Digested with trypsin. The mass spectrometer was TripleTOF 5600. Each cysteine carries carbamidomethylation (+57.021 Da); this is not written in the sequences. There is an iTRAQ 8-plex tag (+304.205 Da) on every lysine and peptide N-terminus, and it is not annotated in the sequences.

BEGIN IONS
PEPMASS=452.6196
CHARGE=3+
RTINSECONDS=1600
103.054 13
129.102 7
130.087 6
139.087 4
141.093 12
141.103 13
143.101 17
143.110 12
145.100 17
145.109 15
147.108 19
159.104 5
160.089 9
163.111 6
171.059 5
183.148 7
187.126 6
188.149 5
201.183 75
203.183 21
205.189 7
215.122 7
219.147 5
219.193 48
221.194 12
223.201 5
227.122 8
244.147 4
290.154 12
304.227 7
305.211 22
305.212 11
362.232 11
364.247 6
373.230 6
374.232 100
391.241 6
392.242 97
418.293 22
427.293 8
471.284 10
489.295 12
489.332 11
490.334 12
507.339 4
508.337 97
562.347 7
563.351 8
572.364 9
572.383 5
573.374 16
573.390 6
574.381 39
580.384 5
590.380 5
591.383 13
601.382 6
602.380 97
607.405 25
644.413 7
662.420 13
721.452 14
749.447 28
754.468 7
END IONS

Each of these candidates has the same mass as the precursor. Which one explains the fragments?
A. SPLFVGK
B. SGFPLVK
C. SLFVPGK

A. A count of matched b and y ions gives 7 for A, 1 for B and 2 for C.

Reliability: 0.85
Other possibilities: SPIFVGK (confidence 0.10)
Peak assignments (top candidate): 305.211: intact tag | 364.247: a_1 | 392.242: b_1 | 471.284: b_2-H2O | 489.295: b_2 | 508.337: y_2 | 574.381: a_3 | 590.380: y_3-NH3 | 602.380: b_3 | 607.405: y_3 | 721.452: a_4 | 749.447: b_4 | 754.468: y_4